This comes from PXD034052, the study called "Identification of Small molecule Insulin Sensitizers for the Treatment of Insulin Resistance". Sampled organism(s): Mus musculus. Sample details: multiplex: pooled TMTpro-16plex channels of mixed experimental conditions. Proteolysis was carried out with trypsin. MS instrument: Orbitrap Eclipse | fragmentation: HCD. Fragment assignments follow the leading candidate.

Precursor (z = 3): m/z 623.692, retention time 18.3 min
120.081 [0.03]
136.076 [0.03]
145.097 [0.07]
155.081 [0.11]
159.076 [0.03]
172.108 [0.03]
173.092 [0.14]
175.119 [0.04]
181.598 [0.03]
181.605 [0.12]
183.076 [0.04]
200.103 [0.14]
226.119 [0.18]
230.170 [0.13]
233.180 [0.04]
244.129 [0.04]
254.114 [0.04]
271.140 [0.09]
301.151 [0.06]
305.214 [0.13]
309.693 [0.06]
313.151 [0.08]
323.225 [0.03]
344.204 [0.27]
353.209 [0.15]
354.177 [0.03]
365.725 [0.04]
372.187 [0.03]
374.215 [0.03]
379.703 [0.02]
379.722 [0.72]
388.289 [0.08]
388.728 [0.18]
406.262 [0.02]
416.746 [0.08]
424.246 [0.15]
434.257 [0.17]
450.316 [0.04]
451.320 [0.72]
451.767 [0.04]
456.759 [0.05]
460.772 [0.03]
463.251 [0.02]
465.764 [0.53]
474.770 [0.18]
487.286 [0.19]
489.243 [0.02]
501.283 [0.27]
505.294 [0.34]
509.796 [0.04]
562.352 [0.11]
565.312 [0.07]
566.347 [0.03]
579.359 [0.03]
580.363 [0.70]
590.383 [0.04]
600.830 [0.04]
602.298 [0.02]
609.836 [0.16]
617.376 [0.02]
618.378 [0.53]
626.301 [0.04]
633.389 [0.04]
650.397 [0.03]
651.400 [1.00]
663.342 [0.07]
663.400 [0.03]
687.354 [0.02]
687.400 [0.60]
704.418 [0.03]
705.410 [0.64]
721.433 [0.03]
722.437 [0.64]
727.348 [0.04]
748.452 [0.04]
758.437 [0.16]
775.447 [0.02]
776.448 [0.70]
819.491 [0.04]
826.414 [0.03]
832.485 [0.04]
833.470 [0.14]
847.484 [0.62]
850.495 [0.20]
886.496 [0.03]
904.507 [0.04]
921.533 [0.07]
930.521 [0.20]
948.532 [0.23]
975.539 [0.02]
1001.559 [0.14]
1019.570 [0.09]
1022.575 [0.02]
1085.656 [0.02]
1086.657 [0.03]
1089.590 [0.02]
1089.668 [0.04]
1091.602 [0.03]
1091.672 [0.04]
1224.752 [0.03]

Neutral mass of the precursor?
First m/z − 1.00728, then × 3: 1868.054 Da.

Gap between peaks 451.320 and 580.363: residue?
The two peaks differ by 129.043; this matches glutamate (E), residue mass 129.043.

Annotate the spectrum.
451.320,y1 +K(+304.21)
580.363,y2 +E
651.400,y3 +A
722.437,y4 +A
850.495,y5 +Q
921.533,y6 +A
1022.575,y7 +T
434.257,b1 +(+304.21)-E
505.294,b2 +A
618.378,b3 +L
705.410,b4 +S
776.448,b5 +A
847.484,b6 +A
948.532,b7 +T
1019.570,b8 +A
562.352,y2-H2O
633.389,y3-H2O
353.209,y4-NH3^2
832.485,y5-H2O
833.470,y5-NH3
416.746,y5-H2O^2
904.507,y6-NH3
487.286,b2-H2O
687.400,b4-H2O
758.437,b5-H2O
930.521,b7-H2O
1001.559,b8-H2O
406.262,a1
590.383,a3
748.452,a5
819.491,a6
145.097,int(AT-CO)
155.081,int(AT-H2O)
159.076,int(SA)
172.108,int(AQ-CO)
173.092,int(AT)
200.103,int(AQ)
226.119,int(AAT-H2O)
244.129,int(AAT)
271.140,int(AQA)
301.151,int(TAQ)
372.187,int(ATAQ)
305.214,intact tag

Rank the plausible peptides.
(+304.21)-EALSAATAQAAEK(+304.21) (confidence 0.99)

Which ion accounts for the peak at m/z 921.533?
The peak at m/z 921.533 belongs to y6, i.e. the last 6 residues (AQAAEK), charge 1+.

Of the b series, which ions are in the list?
b1, b2, b3, b4, b5, b6, b7 and b8.

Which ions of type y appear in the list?
y1, y2, y3, y4, y5, y6 and y7.

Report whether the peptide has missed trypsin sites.
Count: 0.